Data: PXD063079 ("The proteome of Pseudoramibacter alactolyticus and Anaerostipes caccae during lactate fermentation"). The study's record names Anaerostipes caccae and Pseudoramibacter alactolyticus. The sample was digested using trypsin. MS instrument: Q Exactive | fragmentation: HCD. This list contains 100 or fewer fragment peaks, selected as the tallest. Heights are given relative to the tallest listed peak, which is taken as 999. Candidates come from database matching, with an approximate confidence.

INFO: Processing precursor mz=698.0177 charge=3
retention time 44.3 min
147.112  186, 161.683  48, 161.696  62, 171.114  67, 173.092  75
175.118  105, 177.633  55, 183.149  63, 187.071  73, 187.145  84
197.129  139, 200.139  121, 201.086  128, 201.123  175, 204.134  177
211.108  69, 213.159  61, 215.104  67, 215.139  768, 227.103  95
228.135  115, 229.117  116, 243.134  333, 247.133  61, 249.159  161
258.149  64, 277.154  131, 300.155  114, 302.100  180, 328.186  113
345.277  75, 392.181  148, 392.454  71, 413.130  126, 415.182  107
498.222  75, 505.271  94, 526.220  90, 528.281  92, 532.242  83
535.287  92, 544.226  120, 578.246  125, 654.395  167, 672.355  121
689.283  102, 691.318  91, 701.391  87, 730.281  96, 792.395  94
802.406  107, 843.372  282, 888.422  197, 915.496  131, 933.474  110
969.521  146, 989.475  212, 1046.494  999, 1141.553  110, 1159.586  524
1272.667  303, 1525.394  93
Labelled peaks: 147.11 -> y1 +K, 204.13 -> y2 +G, 535.29 -> y5 +SMI, 672.36 -> y6 +H, 888.42 -> y8 +SE, 989.48 -> y9 +T, 1046.49 -> y10 +G, 1159.59 -> y11 +I, 1272.67 -> y12 +L, 243.13 -> b2 +IE, 300.16 -> b3 +G, 544.23 -> b5 +ED, 933.47 -> b8 +LYL, 1141.55 -> y11-H2O, 526.22 -> b5-H2O, 215.14 -> a2, 171.11 -> internal-IG, 187.07 -> internal-EG, 201.12 -> internal-DL-CO, 229.12 -> internal-DL, 249.16 -> internal-LY-CO, 277.15 -> internal-LY, 302.10 -> internal-GED, 392.18 -> internal-DLY, 415.18 -> internal-GEDL
Candidate peptides:
  IEGEDLYLIGTSEHSMIGK (confidence 99%)
Mods: none
Elemental formula: C91H146N22O32S
Calculated mass: 2091.0194 Da
Precursor mass error: +5.7 ppm
Matched intensity: 61%
Cleavages seen: 12 of 18
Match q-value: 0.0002
Source protein: Serine--tRNA ligase (serS, B0MH54)
Species: Anaerostipes caccae
Residues whose order the peaks leave open: I1-E2, E4-D5, L6-Y7, S12-E13, S15-I17